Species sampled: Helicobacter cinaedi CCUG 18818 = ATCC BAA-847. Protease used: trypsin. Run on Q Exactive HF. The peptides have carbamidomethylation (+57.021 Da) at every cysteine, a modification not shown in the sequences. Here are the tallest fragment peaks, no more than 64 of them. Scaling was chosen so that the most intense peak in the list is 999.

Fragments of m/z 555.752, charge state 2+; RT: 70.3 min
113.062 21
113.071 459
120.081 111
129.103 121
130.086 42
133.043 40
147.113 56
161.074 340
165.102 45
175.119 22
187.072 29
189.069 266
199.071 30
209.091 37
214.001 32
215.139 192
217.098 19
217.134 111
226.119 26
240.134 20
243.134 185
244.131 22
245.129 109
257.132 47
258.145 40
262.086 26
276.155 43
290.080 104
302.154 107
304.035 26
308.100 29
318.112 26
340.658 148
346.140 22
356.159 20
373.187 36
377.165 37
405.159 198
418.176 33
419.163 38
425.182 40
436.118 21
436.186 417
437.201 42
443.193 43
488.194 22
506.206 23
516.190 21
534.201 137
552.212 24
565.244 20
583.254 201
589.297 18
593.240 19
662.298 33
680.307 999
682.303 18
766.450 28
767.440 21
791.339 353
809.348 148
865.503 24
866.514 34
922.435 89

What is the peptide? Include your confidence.
GMIEPFCEK 99%

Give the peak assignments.
120.081 imm F, 129.103 y1-H2O, 130.086 y1-NH3, 133.043 imm C(cam), 147.113 y1, 161.074 a2, 189.069 b2, 215.139 int IE-CO, 217.134 int PF-CO, 243.134 int IE, 245.129 int PF, 258.145 y2-H2O, 262.086 int CE-CO, 276.155 y2, 290.080 int CE, 302.154 b3, 340.658 y5 2+, 405.159 int PFC, 418.176 y3-H2O, 419.163 y3-NH3, 436.186 y3, 534.201 int EPFC, 565.244 y4-H2O, 583.254 y4, 662.298 y5-H2O, 680.307 y5, 791.339 y6-H2O, 809.348 y6, 922.435 y7

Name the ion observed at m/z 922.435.
The signal at m/z 922.435 is annotated y7: the last 7 residues (IEPFCEK), charge 1+.

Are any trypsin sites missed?
Zero missed sites.

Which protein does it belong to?
dCTP deaminase (dcd, A0AAI8QHP1), residues 16 to 24.